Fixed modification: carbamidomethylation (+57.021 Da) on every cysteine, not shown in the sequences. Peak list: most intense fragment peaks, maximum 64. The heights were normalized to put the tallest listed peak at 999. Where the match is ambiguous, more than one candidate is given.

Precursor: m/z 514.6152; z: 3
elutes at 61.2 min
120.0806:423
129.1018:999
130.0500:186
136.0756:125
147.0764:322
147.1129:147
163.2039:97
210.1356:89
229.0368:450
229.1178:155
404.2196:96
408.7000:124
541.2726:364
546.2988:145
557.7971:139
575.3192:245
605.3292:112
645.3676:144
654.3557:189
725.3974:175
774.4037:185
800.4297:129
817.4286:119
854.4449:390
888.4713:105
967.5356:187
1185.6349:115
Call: KLDAFIEALHQEK
ID confidence: 99%
Monoisotopic mass: 1540.8249 Da; Bonds covered: 9 of 12; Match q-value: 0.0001; Protein match: Dynamin-like GTPase OPA1, mitochondrial (OPA1, O60313); Precursor neutral mass: 1540.824 Da
Identified fragments: {"imm. F": 120.0806, "y(1)-H2O": 129.1018, "y(1)": 147.1129, "internal LD": 229.1178, "y(3)": 404.2196, "y(4)": 541.2726, "y(9)++": 557.7971, "b(5)": 575.3192, "y(5)": 654.3557, "y(6)": 725.3974, "b(7)-NH3": 800.4297, "y(7)": 854.4449, "b(8)": 888.4713, "y(8)": 967.5356, "y(10)": 1185.6349}

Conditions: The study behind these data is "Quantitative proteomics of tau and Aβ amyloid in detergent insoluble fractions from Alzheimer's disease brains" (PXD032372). The specimen is from Homo sapiens. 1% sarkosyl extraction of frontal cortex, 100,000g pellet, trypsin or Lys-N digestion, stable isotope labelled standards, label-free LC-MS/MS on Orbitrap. Protease: Lys-N. The measurements used Orbitrap Eclipse as the mass spectrometer and HCD for fragmentation.